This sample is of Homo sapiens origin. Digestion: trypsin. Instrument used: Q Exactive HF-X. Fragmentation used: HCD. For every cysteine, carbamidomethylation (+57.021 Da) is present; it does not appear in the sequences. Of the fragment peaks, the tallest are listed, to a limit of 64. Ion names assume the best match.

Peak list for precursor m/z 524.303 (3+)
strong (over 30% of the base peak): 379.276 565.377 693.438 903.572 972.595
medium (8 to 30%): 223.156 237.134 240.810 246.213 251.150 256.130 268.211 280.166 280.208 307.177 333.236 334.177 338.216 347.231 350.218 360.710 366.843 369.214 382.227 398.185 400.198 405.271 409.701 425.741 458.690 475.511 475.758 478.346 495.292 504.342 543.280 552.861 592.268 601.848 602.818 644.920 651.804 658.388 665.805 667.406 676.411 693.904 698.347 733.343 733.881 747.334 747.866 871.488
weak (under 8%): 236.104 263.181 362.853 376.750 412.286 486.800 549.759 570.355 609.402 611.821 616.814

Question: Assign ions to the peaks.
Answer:
280.208	y2+ +VR[+6.0201]
379.276	y3+ +V
478.346	y4+ +V
565.377	y5+ +S
693.438	y6+ +Q
903.572	y8+ +PL
601.848	y10++ +K[+4.0251]S[+79.9663]
658.388	y11++ +L
693.904	y12++ +A
495.292	y13+++ +P
256.130	b3+ +SPA
369.214	b4+ +L
263.181	y2-NH3+
676.411	y6-NH3+
338.216	y6-H2O++
972.595	y9-H3PO4+
486.800	y9-H3PO4++
552.861	y10-H3PO4++
609.402	y11-H3PO4++
644.920	y12-H3PO4++
570.355	b6-H3PO4+
667.406	b7-H3PO4+
246.213	int LK[+4.0251]

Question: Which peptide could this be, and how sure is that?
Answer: SPALK[+4.0251]S[+79.9663]PLQSVVVR[+6.0201]
How sure: confident, 99%
Runners-up: none in contention